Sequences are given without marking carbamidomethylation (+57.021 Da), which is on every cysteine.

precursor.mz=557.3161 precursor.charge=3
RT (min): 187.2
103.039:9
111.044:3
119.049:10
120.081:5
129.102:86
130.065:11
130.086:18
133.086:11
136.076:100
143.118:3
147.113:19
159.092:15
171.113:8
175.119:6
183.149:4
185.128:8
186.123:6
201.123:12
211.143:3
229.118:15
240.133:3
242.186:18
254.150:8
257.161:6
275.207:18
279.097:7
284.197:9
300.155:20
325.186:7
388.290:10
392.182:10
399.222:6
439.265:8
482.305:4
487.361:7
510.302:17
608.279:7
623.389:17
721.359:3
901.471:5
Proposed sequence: KGS(+79.97)LAALYDLAVLKK 0.99
Modified residues: phosphorylation on S3 | Chemical formula: C74H129N18O23P | Share of listed intensity explained: 81% | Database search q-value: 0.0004 | Protein match: Nuclear factor related to kappa-B-binding protein (NFRKB, Q6P4R8) | Protein positions: 296-310 | Precursor neutral mass: 1668.926 Da | Order not fixed by the main ion series: K1-G2, S3-A6, Y8-A11
Annotated peaks: 136.076 = immonium Y | 129.102 = y1-18 | 300.155 = int(DLA) | 147.113 = y1 | 130.086 = y1-17 | 275.207 = y2 | 242.186 = int(LK) | 510.302 = b6-98 | 623.389 = b7-98 | 229.118 = int(DL) | 201.123 = int(DL-28) | 388.290 = y3 | 392.182 = int(LYD) | 284.197 = int(LAV) | 185.128 = int(LA) | 171.113 = int(AV) | 439.265 = b5-98 | 608.279 = b6 | 279.097 = int(YD) | 487.361 = y4 | 399.222 = int(DLAV) | 186.123 = b2 | 901.471 = b9-98 | 721.359 = b7 | 143.118 = int(AV-28)

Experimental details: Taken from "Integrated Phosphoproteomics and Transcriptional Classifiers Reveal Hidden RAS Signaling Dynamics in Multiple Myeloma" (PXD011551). In terms of species, the sample is from Homo sapiens. Sample details: health: multiple myeloma; strain: MM.1S; extract: phosphopeptide enrichment (Fe3+-IMAC). The digest was prepared with trypsin. The measurements used Q Exactive Plus as the mass spectrometer and HCD for fragmentation.